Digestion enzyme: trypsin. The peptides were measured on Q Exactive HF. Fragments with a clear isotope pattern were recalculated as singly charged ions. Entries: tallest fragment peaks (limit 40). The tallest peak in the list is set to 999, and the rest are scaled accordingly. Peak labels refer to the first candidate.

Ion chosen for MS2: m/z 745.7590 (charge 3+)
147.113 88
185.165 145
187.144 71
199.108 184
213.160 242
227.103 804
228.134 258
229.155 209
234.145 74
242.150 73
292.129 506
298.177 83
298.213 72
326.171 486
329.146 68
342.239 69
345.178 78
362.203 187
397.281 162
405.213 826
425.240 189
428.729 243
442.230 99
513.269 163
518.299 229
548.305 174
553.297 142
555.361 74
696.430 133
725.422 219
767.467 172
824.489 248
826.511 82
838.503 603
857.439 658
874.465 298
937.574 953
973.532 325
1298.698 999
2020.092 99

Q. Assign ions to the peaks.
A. 147.113 (y1), 234.145 (y2), 362.203 (y3), 548.305 (y5), 874.465 (y8), 973.532 (y9), 1298.698 (y12), 213.160 (b2), 397.281 (b4), 767.467 (b7), 838.503 (b8), 937.574 (b9), 345.178 (y3-NH3), 857.439 (y8-NH3), 428.729 (y8-H2O^2), 185.165 (a2), 199.108 (PT internal), 227.103 (PE internal), 228.134 (VQ internal), 242.150 (LQ internal), 298.213 (LLA internal), 326.171 (VPE internal), 329.146 (QEA internal), 425.240 (VPEV internal), 442.230 (ALQE internal), 513.269 (PTSVQ internal), 553.297 (PEVVQ internal)

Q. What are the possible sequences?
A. VLLALQEAVPEVVQPTSVQSK
Match probability: 99%

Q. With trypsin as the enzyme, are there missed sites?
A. It has none.

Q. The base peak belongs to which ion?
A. Ion y12 is the peak at m/z 1298.698: the last 12 residues (PEVVQPTSVQSK), charge 1+.